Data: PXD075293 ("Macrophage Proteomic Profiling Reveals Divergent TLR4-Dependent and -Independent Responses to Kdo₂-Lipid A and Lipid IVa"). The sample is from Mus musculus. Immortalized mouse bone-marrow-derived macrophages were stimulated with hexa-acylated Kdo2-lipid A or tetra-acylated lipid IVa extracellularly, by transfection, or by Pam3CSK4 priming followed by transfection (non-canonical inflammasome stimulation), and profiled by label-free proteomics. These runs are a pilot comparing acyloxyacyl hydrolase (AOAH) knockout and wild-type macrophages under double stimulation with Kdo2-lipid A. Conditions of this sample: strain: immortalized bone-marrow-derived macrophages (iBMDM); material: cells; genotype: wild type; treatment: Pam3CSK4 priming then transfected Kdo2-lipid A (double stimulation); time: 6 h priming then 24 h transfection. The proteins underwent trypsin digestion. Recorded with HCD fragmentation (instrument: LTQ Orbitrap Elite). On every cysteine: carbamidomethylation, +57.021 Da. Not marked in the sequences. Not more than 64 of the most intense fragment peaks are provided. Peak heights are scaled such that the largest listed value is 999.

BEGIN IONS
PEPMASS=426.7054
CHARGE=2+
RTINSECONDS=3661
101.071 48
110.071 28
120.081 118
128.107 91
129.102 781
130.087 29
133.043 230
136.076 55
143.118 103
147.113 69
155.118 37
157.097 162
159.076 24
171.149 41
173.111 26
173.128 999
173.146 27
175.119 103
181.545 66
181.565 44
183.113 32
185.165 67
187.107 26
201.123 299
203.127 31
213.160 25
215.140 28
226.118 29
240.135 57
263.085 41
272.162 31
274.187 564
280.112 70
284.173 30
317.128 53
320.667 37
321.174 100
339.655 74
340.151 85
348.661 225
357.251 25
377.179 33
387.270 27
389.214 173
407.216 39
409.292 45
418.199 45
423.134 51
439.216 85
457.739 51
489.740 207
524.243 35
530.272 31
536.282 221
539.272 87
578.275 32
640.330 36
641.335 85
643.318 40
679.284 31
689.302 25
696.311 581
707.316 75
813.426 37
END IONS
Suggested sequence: GVCFDVR (0.98)
Formula: C36H57N11O11S
Monoisotopic mass: 851.3960 Da
Precursor mass error: +0.3 ppm
Intensity explained: 48%
Backbone bonds with an ion: 5 of 6
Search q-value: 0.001
From protein: Nucleolar RNA helicase 2 (Ddx21, Q9JIK5)
Protein's organism: Mus musculus
Order not shown by the fragments: G1-V2
Ion assignments: y1 = 175.119 | y2 = 274.187 | y3 = 389.214 | y4 = 536.282 | y5 = 696.311 | y5²⁺ = 348.661 | b2 = 157.097 | b3 = 317.128 | y5-NH3 = 679.284 | y5-H2O²⁺ = 339.655 | a2 = 129.102 | CFD internal = 423.134 | immonium F = 120.081 | immonium C(cam) = 133.043